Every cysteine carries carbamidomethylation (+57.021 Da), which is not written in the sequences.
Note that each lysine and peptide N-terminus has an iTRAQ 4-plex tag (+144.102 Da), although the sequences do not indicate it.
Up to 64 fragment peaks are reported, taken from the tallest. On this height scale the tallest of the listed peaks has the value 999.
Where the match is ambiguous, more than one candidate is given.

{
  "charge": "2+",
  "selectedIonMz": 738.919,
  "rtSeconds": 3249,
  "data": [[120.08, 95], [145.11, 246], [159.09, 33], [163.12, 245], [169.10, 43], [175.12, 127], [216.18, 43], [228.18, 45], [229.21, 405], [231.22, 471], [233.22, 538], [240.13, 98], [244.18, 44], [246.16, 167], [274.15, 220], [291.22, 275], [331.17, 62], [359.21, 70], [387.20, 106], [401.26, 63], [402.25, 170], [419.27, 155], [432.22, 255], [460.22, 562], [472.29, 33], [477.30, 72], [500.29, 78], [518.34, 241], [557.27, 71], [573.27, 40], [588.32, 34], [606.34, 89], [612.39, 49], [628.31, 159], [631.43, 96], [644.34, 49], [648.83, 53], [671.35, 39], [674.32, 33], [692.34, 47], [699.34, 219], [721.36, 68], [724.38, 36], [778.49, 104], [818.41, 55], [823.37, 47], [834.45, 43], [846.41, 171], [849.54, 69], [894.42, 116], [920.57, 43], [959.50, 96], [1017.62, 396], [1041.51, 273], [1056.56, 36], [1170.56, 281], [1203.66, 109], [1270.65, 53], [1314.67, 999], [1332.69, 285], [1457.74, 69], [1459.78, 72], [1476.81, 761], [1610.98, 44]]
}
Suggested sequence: EGEPAAFIVQK
P(correct): 0.99
Monoisotopic mass: 1475.8228 Da
Explained intensity: 42%
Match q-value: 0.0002
Protein: Arginine--tRNA ligase (argS, Q5F835)
Location: 295-305
Organism: Neisseria gonorrhoeae
Measured neutral mass: 1475.823 Da
Peak assignments: 291.22 -> y1 | 419.27 -> y2 | 518.34 -> y3 | 631.43 -> y4 | 778.49 -> y5 | 849.54 -> y6 | 920.57 -> y7 | 1017.62 -> y8 | 274.15 -> b1 | 331.17 -> b2 | 460.22 -> b3 | 557.27 -> b4 | 628.31 -> b5 | 699.34 -> b6 | 846.41 -> b7 | 959.50 -> b8 | 401.26 -> y2-H2O | 402.25 -> y2-NH3 | 246.16 -> a1 | 432.22 -> a3 | 671.35 -> a6 | 818.41 -> a7 | 240.13 -> int(PAA) | 387.20 -> int(PAAF) | 500.29 -> int(PAAFI) | 120.08 -> F immonium | 145.11 -> intact tag

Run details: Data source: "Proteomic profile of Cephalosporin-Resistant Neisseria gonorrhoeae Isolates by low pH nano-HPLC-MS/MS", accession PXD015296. Organism(s): Neisseria gonorrhoeae. Sample conditions: material: cells; medium: GC agar; time: 20 h growth; extract: whole-cell lysate, tryptic peptides; itraq channels: reference strain ATCC 49226 (114) and three cephalosporin-resistant clinical isolates (115, 116, 117). Protein digestion was performed with trypsin. Which instrument? Q Exactive.